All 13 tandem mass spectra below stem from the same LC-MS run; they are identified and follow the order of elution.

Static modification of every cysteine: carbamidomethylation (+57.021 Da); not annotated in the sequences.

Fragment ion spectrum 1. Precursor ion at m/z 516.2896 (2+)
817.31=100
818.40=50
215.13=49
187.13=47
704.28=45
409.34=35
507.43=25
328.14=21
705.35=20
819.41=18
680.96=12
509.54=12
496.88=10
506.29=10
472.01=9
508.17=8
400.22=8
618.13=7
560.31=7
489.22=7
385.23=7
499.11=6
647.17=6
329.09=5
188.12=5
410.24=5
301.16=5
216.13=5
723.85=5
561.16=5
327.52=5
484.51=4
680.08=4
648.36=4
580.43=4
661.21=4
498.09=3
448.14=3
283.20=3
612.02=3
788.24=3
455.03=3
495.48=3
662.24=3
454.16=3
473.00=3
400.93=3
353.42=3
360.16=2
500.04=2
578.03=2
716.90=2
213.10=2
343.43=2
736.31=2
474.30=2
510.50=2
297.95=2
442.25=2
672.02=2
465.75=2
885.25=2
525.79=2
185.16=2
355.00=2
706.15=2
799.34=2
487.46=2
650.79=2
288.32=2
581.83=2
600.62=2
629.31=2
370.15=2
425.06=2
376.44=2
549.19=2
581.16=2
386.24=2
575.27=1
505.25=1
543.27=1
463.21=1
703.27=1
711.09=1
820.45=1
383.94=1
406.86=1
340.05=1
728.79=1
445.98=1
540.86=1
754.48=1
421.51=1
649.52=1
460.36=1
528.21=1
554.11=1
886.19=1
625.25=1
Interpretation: TILGSAENVK - firm
Modifications: none; Backbone bonds with an ion: 6 of 9; Neutral mass: 1030.565 Da
Peaks accounted for:
| m/z | ion |
|---|---|
| 187.13 | a2 |
| 215.13 | b2 |
| 328.14 | b3 |
| 360.16 | y3 |
| 385.23 | b4 |
| 386.24 | b4 isotope |
| 409.34 | y8++ |
| 454.16 | b5-H2O |
| 472.01 | b5 |
| 473.00 | b5 isotope |
| 489.22 | y4 |
| 507.43 | prec-H2O++ |
| 508.17 | prec-NH3++ |
| 560.31 | y5 |
| 647.17 | y6 |
| 704.28 | y7 |
| 705.35 | y7 isotope |
| 817.31 | y8 |
| 818.40 | y8 isotope |

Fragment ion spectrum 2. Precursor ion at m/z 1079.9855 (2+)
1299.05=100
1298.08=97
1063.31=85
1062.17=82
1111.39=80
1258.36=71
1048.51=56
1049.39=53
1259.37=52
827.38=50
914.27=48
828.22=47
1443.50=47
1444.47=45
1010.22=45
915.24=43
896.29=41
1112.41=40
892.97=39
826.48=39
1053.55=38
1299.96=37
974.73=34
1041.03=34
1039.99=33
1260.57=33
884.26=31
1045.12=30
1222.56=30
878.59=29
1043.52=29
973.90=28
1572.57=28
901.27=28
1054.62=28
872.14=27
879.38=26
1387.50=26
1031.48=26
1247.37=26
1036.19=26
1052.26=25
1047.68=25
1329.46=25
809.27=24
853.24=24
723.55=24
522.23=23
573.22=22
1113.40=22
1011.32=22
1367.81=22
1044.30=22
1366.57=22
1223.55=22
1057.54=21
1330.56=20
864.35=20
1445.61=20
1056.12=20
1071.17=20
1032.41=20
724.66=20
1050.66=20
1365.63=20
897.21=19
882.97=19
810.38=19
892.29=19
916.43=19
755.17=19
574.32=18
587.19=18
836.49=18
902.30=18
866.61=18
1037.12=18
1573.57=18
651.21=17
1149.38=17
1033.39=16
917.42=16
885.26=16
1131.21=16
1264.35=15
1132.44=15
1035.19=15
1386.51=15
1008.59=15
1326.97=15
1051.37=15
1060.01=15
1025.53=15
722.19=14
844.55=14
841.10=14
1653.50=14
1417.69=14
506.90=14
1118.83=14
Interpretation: VLNMEEGGAFTNSSAEDM(+15.99)LK - firm
Modifications: oxidation on M18; Backbone bonds with an ion: 13 of 19; Neutral mass: 2157.956 Da
Peaks accounted for:
| m/z | ion |
|---|---|
| 522.23 | y4 |
| 587.19 | b5 |
| 651.21 | y5 |
| 722.19 | y6 |
| 755.17 | b7-H2O |
| 809.27 | y7 |
| 884.26 | b9-NH3 |
| 885.26 | b9-NH3 isotope |
| 896.29 | y8 |
| 897.21 | y8 isotope |
| 901.27 | b9 |
| 902.30 | b9 isotope |
| 973.90 | y18++ |
| 1010.22 | y9 |
| 1011.32 | y9 isotope |
| 1048.51 | b10 |
| 1071.17 | prec-H2O++ |
| 1111.39 | y10 |
| 1112.41 | y10 isotope |
| 1149.38 | b11 |
| 1258.36 | y11 |
| 1259.37 | y11 isotope |
| 1329.46 | y12 |
| 1330.56 | y12 isotope |
| 1386.51 | y13 |
| 1443.50 | y14 |
| 1444.47 | y14 isotope |
| 1572.57 | y15 |
| 1573.57 | y15 isotope |

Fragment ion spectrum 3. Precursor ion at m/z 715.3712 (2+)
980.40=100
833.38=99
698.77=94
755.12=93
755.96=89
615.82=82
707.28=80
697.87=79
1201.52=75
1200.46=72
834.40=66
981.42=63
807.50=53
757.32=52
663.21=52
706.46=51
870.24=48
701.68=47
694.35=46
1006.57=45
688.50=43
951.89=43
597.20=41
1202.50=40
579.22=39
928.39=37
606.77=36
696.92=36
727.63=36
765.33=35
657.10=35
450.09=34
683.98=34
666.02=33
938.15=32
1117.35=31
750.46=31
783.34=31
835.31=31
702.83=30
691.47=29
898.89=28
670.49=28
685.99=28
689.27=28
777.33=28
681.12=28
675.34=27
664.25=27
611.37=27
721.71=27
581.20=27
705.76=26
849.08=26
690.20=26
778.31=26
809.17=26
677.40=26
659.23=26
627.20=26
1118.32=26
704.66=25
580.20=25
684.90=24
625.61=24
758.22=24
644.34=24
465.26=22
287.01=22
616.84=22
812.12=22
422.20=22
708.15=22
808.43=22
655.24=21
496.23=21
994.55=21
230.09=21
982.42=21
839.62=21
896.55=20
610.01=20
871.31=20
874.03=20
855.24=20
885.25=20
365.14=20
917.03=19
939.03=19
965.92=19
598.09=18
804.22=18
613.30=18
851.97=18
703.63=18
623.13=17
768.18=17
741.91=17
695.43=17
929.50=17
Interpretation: TQGYFPIDFTLK - good
Modifications: none; Backbone bonds with an ion: 6 of 11; Neutral mass: 1428.728 Da
Peaks accounted for:
| m/z | ion |
|---|---|
| 230.09 | b2 |
| 287.01 | b3 |
| 422.20 | a4 |
| 450.09 | b4 |
| 579.22 | b5-H2O |
| 597.20 | b5 |
| 598.09 | b5 isotope |
| 623.13 | y5 |
| 694.35 | b6 |
| 695.43 | b6 isotope |
| 706.46 | prec-H2O++ |
| 807.50 | b7 |
| 808.43 | b7 isotope |
| 833.38 | y7 |
| 834.40 | y7 isotope |
| 980.40 | y8 |
| 981.42 | y8 isotope |
| 1200.46 | y10 |

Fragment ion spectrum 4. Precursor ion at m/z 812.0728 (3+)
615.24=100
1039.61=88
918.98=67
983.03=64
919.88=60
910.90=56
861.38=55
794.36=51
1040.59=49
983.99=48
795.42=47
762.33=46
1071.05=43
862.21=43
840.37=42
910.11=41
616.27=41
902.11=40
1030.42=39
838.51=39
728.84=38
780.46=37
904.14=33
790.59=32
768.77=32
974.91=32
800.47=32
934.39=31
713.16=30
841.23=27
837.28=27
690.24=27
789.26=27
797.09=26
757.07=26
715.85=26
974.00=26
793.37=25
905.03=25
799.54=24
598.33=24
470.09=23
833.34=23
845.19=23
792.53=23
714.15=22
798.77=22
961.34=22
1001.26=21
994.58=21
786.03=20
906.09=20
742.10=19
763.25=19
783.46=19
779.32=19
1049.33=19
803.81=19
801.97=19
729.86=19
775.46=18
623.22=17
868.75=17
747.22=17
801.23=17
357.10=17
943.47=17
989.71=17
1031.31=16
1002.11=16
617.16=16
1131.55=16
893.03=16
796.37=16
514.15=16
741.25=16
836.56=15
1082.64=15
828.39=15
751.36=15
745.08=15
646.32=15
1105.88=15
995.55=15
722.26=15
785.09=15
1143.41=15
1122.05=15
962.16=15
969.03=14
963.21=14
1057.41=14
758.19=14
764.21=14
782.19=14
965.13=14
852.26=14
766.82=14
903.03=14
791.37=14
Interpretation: GADILQDPWFNKDTAFPLTER - firm
Modifications: none; Backbone bonds with an ion: 10 of 20; Neutral mass: 2433.197 Da
Peaks accounted for:
| m/z | ion |
|---|---|
| 357.10 | b4 |
| 598.33 | b6 |
| 615.24 | y5 |
| 616.27 | y5 isotope |
| 646.32 | y11++ |
| 762.33 | y6 |
| 763.25 | y6 isotope |
| 833.34 | y7 |
| 861.38 | y14++ |
| 910.90 | b16++ |
| 918.98 | y15++ |
| 934.39 | y8 |
| 983.03 | y16++ |
| 1039.61 | y17++ |
| 1049.33 | y9 |
| 1143.41 | b10 |

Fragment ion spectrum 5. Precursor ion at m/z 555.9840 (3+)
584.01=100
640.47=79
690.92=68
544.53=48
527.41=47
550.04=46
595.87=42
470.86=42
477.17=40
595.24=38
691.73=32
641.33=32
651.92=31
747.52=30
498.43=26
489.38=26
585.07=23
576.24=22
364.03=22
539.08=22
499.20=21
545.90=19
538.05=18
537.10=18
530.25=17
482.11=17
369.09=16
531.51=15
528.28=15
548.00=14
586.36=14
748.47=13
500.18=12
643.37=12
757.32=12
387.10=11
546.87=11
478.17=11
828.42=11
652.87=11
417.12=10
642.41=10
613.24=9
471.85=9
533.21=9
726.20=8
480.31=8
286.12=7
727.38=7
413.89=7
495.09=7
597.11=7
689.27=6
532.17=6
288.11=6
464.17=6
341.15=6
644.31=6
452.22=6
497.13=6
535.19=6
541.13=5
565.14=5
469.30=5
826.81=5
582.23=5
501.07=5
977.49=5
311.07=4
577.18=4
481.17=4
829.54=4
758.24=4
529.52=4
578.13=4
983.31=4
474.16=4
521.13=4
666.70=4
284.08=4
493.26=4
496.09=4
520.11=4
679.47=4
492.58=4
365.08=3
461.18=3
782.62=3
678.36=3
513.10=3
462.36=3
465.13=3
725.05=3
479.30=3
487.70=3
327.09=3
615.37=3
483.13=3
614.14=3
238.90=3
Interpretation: GDLTILLNHIVLGCK - firm
Modifications: only the fixed ones; Backbone bonds with an ion: 10 of 14; Neutral mass: 1664.930 Da
Peaks accounted for:
| m/z | ion |
|---|---|
| 286.12 | b3 |
| 364.03 | y3 |
| 365.08 | y3 isotope |
| 369.09 | b4-H2O |
| 387.10 | b4 |
| 470.86 | y8++ |
| 477.17 | y4 |
| 478.17 | y4 isotope |
| 482.11 | b5-H2O |
| 483.13 | b5-H2O isotope |
| 489.38 | b9++ |
| 527.41 | y9++ |
| 545.90 | b10++ |
| 550.04 | prec-H2O+++ |
| 576.24 | y5 |
| 577.18 | y5 isotope |
| 584.01 | y10++ |
| 586.36 | b11-H2O++ |
| 595.24 | b11++ or b6-H2O |
| 613.24 | b6 |
| 614.14 | b6 isotope |
| 640.47 | y11++ |
| 651.92 | b12++ |
| 689.27 | y6 |
| 690.92 | y12++ |
| 747.52 | y13++ |
| 977.49 | b9 |

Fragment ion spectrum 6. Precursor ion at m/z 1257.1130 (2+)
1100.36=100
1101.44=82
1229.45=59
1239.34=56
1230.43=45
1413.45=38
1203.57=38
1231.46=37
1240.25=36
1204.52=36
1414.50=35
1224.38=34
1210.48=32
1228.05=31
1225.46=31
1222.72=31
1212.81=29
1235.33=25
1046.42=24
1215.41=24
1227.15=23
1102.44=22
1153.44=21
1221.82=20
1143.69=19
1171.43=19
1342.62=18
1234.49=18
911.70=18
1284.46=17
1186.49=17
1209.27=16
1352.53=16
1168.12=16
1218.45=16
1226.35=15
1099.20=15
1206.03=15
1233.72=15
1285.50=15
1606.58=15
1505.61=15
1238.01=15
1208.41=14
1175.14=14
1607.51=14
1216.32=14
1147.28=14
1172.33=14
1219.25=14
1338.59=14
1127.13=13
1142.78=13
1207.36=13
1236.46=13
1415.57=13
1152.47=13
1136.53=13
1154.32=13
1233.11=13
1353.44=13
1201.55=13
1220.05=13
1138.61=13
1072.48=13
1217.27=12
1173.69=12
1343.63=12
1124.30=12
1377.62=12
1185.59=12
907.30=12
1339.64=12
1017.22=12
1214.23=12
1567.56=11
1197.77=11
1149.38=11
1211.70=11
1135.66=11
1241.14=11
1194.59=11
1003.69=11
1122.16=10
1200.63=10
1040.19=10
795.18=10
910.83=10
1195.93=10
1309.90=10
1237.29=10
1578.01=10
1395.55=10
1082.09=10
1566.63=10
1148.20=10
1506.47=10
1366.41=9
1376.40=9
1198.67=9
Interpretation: LDPFFSTVTYLEPGQNTEIEGR - good
Modifications: none; Backbone bonds with an ion: 6 of 21; Neutral mass: 2512.211 Da
Peaks accounted for:
| m/z | ion |
|---|---|
| 907.30 | b8 |
| 1100.36 | y10 |
| 1101.44 | y10 isotope |
| 1153.44 | b10-H2O |
| 1154.32 | b10-H2O isotope |
| 1171.43 | b10 |
| 1172.33 | b10 isotope |
| 1229.45 | y11 |
| 1230.43 | y11 isotope |
| 1284.46 | b11 |
| 1285.50 | b11 isotope |
| 1342.62 | y12 |
| 1343.63 | y12 isotope |
| 1395.55 | b12-H2O |
| 1413.45 | b12 |
| 1414.50 | b12 isotope |
| 1505.61 | y13 |
| 1506.47 | y13 isotope |
| 1567.56 | b14 |
| 1606.58 | y14 |
| 1607.51 | y14 isotope |

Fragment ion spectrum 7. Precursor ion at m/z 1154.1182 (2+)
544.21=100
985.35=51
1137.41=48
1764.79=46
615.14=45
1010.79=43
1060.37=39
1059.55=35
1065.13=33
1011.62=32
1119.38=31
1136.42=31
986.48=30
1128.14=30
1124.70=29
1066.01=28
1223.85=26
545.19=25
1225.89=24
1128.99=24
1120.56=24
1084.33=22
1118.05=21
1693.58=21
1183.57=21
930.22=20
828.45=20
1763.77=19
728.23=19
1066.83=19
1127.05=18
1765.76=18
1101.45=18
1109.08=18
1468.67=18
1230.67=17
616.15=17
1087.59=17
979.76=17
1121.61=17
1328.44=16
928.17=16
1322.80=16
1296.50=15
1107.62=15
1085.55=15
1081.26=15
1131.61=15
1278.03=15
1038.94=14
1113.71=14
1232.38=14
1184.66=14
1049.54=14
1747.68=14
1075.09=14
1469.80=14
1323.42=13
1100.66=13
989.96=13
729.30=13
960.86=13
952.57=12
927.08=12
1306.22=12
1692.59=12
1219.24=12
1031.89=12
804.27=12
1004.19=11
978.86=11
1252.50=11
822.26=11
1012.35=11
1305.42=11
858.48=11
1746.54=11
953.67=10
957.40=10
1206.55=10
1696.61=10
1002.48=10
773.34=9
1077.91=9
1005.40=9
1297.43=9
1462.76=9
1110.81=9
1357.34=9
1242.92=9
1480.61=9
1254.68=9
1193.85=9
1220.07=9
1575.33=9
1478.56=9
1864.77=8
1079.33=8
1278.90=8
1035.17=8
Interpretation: TNLNPAEVGDIVVGTVLAPGSQR - firm
Modifications: none; Backbone bonds with an ion: 11 of 22; Neutral mass: 2306.222 Da
Peaks accounted for:
| m/z | ion |
|---|---|
| 544.21 | y5 |
| 545.19 | y5 isotope |
| 615.14 | y6 |
| 616.15 | y6 isotope |
| 728.23 | y7 |
| 822.26 | b8-NH3 |
| 985.35 | y10 |
| 986.48 | y10 isotope |
| 989.96 | y20++ |
| 1084.33 | y11 |
| 1183.57 | y12 |
| 1184.66 | y12 isotope |
| 1206.55 | b12-NH3 |
| 1296.50 | y13 |
| 1297.43 | y13 isotope |
| 1322.80 | b13 |
| 1462.76 | b15-H2O |
| 1468.67 | y15 |
| 1469.80 | y15 isotope |
| 1480.61 | b15 |
| 1763.77 | b18 |
| 1864.77 | y19 |

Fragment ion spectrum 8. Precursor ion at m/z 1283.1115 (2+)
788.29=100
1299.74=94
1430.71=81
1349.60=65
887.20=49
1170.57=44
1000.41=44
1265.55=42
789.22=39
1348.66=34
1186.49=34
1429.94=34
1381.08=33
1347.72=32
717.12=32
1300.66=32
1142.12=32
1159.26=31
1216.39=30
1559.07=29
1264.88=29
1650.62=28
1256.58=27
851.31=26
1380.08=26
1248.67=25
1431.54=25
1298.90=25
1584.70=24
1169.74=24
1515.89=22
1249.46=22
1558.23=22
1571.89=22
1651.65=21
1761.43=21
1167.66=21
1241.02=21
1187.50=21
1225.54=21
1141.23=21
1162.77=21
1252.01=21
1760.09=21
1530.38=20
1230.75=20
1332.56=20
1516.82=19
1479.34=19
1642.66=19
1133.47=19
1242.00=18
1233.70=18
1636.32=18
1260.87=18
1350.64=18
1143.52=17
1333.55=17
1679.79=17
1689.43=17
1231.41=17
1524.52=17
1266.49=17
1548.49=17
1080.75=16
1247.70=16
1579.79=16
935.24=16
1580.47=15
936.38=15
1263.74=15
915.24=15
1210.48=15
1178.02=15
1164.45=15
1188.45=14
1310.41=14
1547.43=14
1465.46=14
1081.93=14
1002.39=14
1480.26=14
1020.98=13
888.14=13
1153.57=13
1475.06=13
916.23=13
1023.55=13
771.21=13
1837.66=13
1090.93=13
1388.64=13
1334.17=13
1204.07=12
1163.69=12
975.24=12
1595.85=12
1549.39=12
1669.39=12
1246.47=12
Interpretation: LIGWGTTADGEDYWLVANQWNR - good
Modifications: none; Backbone bonds with an ion: 7 of 21; Neutral mass: 2564.208 Da
Peaks accounted for:
| m/z | ion |
|---|---|
| 717.12 | y5 |
| 771.21 | y6-NH3 |
| 788.29 | y6 |
| 789.22 | y6 isotope |
| 887.20 | y7 |
| 888.14 | y7 isotope |
| 915.24 | b9 |
| 1000.41 | y8 |
| 1186.49 | y9 |
| 1187.50 | y9 isotope |
| 1216.39 | b12 |
| 1332.56 | y10-NH3 |
| 1333.55 | y10-NH3 isotope |
| 1349.60 | y10 |
| 1350.64 | y10 isotope |
| 1650.62 | y13 |
| 1651.65 | y13 isotope |

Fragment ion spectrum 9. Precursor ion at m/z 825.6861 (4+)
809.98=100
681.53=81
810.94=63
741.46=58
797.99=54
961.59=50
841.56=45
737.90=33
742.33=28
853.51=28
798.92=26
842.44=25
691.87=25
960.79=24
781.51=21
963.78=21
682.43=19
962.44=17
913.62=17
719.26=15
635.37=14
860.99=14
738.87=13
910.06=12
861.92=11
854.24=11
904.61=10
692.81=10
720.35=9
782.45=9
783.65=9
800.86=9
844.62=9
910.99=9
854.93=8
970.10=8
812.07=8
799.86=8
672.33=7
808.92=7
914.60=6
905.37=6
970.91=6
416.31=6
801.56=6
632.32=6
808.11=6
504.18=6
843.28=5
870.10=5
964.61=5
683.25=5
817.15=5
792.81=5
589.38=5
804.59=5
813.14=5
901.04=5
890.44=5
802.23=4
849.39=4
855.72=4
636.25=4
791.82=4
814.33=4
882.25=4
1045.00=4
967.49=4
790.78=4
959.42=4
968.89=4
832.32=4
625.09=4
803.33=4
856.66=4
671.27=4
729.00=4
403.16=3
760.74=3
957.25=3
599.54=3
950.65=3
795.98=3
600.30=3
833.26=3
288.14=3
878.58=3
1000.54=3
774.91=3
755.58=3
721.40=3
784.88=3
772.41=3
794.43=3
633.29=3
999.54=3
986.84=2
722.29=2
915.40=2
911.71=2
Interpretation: TANEPSAGTQAAVALVLSGSLPSPFTISQTDLR - firm
Modifications: none; Backbone bonds with an ion: 13 of 32; Neutral mass: 3298.715 Da
Peaks accounted for:
| m/z | ion |
|---|---|
| 288.14 | y2 |
| 403.16 | y3 |
| 416.31 | b4 |
| 504.18 | y4 |
| 632.32 | y5 |
| 633.29 | y5 isotope |
| 671.27 | b7 |
| 681.53 | y12++ |
| 719.26 | y6 |
| 737.90 | y13++ |
| 741.46 | b16++ |
| 781.51 | y14++ |
| 797.99 | b17++ |
| 809.98 | y15++ |
| 841.56 | b18++ |
| 844.62 | y16-H2O++ |
| 853.51 | y16++ |
| 860.99 | b19-H2O++ |
| 904.61 | b20-H2O++ |
| 910.06 | y17++ |
| 913.62 | b20++ |
| 970.10 | b21++ |

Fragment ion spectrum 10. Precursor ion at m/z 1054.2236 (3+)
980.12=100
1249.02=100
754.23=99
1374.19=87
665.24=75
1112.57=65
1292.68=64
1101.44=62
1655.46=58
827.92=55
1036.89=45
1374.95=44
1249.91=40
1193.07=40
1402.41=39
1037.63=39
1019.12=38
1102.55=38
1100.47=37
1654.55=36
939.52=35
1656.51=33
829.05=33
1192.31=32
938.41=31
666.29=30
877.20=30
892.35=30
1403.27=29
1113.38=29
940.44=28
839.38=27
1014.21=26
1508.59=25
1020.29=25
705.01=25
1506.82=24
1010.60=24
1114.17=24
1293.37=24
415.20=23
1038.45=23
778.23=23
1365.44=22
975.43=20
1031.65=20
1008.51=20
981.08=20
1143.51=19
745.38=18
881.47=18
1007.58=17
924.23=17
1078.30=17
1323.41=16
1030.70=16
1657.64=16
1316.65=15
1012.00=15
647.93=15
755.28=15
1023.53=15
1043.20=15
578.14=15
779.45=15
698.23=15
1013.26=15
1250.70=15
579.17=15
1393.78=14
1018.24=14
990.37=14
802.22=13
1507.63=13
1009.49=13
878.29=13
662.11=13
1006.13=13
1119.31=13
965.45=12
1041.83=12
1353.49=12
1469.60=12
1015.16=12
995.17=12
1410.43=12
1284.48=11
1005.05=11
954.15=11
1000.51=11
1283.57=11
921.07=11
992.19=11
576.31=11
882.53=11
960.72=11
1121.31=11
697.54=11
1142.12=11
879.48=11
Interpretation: GRVPSWVGVPTSVALPFGAFEEVLSYGPNK - firm
Modifications: none; Backbone bonds with an ion: 14 of 29; Neutral mass: 3159.649 Da
Peaks accounted for:
| m/z | ion |
|---|---|
| 415.20 | y4 |
| 578.14 | y5 |
| 665.24 | y6 |
| 666.29 | y6 isotope |
| 697.54 | b14++ |
| 754.23 | b15++ |
| 778.23 | y7 |
| 802.22 | b16++ |
| 827.92 | y15++ |
| 839.38 | b8 |
| 877.20 | y8 |
| 878.29 | y8 isotope |
| 938.41 | b9 |
| 1013.26 | y19++ or b20++ |
| 1078.30 | b21++ |
| 1192.31 | b23++ |
| 1249.02 | b24++ |
| 1292.68 | b25++ |
| 1353.49 | y12 |
| 1374.19 | b26++ |
| 1402.41 | b27++ |
| 1410.43 | y13 |
| 1506.82 | b15 |
| 1654.55 | y15 |

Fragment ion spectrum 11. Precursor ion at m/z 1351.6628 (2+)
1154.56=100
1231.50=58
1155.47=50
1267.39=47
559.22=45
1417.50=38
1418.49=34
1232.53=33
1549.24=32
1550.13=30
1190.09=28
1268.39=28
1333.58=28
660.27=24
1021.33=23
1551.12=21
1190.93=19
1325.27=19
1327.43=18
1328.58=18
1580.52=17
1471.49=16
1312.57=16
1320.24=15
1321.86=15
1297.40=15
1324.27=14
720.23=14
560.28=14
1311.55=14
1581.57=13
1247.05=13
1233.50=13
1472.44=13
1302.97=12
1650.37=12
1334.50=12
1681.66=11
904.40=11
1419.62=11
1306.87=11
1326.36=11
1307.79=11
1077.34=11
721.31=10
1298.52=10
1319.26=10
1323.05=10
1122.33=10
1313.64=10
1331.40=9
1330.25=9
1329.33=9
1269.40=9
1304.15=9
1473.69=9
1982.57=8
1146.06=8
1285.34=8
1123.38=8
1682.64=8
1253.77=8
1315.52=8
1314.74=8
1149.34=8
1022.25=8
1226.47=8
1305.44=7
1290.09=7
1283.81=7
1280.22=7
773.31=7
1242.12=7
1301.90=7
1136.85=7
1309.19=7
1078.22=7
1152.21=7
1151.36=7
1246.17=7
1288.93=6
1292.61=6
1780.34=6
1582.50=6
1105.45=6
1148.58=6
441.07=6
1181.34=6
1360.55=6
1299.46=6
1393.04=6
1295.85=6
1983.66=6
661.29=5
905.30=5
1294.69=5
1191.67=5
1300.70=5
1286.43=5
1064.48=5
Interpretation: (-17.03)-QVLAPEVDWTYGEPTEMLTPITTK - firm
Modifications: cyclisation to pyroglutamate on the N-terminus; Backbone bonds with an ion: 12 of 23; Neutral mass: 2701.311 Da
Peaks accounted for:
| m/z | ion |
|---|---|
| 559.22 | y5 |
| 560.28 | y5 isotope |
| 660.27 | y6 |
| 661.29 | y6 isotope |
| 720.23 | b7 |
| 773.31 | y7 |
| 904.40 | y8 |
| 905.30 | y8 isotope |
| 1021.33 | b9 |
| 1022.25 | b9 isotope |
| 1105.45 | b10-NH3 |
| 1122.33 | b10 |
| 1123.38 | b10 isotope |
| 1154.56 | y20++ |
| 1190.09 | y21++ |
| 1231.50 | y11 |
| 1232.53 | y11 isotope |
| 1267.39 | b11-H2O |
| 1285.34 | b11 |
| 1286.43 | b11 isotope |
| 1360.55 | y12 |
| 1417.50 | y13 |
| 1418.49 | y13 isotope |
| 1471.49 | b13 |
| 1472.44 | b13 isotope |
| 1580.52 | y14 |
| 1581.57 | y14 isotope |
| 1681.66 | y15 |
| 1682.64 | y15 isotope |

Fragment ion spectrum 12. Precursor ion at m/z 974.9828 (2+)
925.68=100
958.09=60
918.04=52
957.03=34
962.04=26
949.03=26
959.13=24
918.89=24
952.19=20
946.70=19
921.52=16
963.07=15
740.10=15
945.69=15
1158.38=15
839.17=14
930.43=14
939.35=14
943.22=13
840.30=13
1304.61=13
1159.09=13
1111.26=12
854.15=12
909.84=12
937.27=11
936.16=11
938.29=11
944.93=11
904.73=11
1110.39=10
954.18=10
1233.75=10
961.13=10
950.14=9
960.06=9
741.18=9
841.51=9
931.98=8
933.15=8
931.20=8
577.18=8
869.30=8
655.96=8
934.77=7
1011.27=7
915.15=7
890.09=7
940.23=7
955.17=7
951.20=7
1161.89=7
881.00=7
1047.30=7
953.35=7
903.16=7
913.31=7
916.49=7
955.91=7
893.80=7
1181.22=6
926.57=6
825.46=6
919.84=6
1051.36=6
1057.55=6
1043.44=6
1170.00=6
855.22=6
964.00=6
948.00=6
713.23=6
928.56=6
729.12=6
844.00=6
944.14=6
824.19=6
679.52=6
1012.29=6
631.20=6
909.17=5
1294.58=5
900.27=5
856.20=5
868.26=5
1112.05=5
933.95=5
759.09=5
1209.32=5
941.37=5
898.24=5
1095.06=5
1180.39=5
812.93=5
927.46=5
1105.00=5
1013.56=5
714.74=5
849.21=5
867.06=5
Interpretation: DPESQVLELVVYDWEK - good
Modifications: none; Backbone bonds with an ion: 3 of 15; Neutral mass: 1947.951 Da
Peaks accounted for:
| m/z | ion |
|---|---|
| 577.18 | y4 |
| 740.10 | y5 |
| 741.18 | y5 isotope |
| 839.17 | y6 |
| 921.52 | y7-NH3 |
| 1110.39 | b10 |

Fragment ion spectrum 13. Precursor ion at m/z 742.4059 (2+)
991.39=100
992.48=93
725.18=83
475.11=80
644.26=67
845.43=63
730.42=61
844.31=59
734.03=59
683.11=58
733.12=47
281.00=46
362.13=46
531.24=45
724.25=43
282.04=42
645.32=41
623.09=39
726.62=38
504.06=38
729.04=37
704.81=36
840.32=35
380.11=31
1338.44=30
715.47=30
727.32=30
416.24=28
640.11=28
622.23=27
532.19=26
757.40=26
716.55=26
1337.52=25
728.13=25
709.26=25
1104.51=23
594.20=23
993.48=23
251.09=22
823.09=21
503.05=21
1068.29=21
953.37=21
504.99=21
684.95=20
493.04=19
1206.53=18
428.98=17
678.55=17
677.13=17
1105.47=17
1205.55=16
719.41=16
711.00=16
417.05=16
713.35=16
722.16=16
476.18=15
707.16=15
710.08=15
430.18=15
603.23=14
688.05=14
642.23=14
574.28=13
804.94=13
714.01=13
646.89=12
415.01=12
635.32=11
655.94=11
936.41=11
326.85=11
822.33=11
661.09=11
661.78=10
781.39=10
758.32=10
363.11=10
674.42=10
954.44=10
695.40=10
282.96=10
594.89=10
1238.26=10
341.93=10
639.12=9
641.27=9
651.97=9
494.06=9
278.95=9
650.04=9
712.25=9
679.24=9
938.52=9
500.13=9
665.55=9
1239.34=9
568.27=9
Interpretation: DYTIFSLIDGLVK - firm
Modifications: none; Backbone bonds with an ion: 10 of 12; Neutral mass: 1482.797 Da
Peaks accounted for:
| m/z | ion |
|---|---|
| 251.09 | a2 |
| 278.95 | b2 |
| 362.13 | b3-H2O |
| 363.11 | b3-H2O isotope |
| 380.11 | b3 |
| 416.24 | y4 |
| 475.11 | b4-H2O |
| 476.18 | b4-H2O isotope |
| 493.04 | b4 |
| 531.24 | y5 |
| 603.23 | y11++ |
| 622.23 | b5-H2O |
| 640.11 | b5 |
| 641.27 | b5 isotope |
| 644.26 | y6 |
| 684.95 | y12++ |
| 709.26 | b6-H2O |
| 710.08 | b6-H2O isotope |
| 727.32 | b6 |
| 733.12 | prec-H2O++ |
| 757.40 | y7 |
| 758.32 | y7 isotope |
| 822.33 | b7-H2O |
| 840.32 | b7 |
| 844.31 | y8 |
| 953.37 | b8 |
| 954.44 | b8 isotope |
| 991.39 | y9 |
| 1068.29 | b9 |
| 1104.51 | y10 |
| 1105.47 | y10 isotope |
| 1205.55 | y11 |
| 1337.52 | b12 |

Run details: Protease: trypsin. The spectra were recorded with CID fragmentation. MS2 resolution: low (0.5 m/z tolerance).